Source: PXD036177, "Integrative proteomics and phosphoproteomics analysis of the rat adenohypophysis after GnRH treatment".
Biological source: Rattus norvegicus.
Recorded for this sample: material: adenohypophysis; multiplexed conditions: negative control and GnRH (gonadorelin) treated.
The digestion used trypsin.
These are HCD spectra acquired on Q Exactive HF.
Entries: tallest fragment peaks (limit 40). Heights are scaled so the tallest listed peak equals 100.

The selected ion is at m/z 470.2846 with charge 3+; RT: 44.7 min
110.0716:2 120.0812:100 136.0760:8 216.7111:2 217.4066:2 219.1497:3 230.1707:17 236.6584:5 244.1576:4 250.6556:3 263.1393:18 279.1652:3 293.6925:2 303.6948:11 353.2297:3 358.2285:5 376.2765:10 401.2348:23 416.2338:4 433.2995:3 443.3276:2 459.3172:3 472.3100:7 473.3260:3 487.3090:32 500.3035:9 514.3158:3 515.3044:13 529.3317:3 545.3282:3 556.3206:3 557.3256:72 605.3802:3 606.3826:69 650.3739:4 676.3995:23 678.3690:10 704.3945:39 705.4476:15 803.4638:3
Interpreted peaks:
- 120.0812: immonium F
- 557.3256: b4
- 606.3826: y3
- 704.3945: b5
- 401.2348: b2
- 676.3995: a5
- 230.1707: tag ion
- 705.4476: y4
- 303.6948: y3^2
- 376.2765: y1
- 500.3035: b3
- 472.3100: a3
- 353.2297: y4^2
- 459.3172: y2
- 803.4638: b6
- 529.3317: a4
Likeliest peptide: [TMT6plex]-GNVGFVFT[Dehydrated]K[TMT6plex]
Estimated confidence: good
Theoretical neutral mass: 1407.8280 Da; Explained intensity: 74%; Backbone bonds with an ion: 7 of 8; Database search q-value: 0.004; From protein: Large ribosomal subunit protein uL10 (Rplp0, P19945); Order not fixed by the main ion series: G1-N2